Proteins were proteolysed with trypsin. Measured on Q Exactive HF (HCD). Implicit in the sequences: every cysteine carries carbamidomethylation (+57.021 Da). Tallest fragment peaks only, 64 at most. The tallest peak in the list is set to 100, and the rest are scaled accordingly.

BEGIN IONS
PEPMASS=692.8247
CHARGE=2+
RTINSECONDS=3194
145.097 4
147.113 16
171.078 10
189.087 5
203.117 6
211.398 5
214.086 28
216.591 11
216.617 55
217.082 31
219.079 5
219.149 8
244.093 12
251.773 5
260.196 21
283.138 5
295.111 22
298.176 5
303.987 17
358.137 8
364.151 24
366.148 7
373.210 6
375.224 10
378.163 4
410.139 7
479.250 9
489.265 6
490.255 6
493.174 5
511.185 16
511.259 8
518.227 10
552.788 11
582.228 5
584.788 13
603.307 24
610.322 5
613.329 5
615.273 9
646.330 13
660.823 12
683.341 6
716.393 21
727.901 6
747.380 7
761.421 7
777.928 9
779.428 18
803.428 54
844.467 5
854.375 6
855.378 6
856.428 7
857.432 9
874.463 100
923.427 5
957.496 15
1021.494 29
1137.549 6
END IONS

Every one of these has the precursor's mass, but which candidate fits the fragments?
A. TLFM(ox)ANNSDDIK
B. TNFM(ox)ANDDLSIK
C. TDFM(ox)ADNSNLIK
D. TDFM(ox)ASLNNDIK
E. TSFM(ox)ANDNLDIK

Option D: TDFM(ox)ASLNNDIK. Matched b and y ions per candidate: 4 for A, 2 for B, 11 for C, 15 for D and 4 for E.

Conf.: 0.99
What each peak is: 147.113 [y1], 260.196 [y2], 375.224 [y3], 489.265 [y4], 603.307 [y5], 716.393 [y6], 803.428 [y7], 874.463 [y8], 1021.494 [y9], 511.259 [y9^2+], 584.788 [y10^2+], 217.082 [b2], 364.151 [b3], 511.185 [b4], 582.228 [b5], 857.432 [y8-17], 957.496 [y9-64], 552.788 [y10-64^2+], 493.174 [b4-18], 518.227 [b5-64], 189.087 [a2], 660.823 [p-64^2+], 219.079 [int. M(ox)A], 295.111 [int. FM(ox)], 366.148 [int. FM(ox)A], 410.139 [int. DFM(ox)]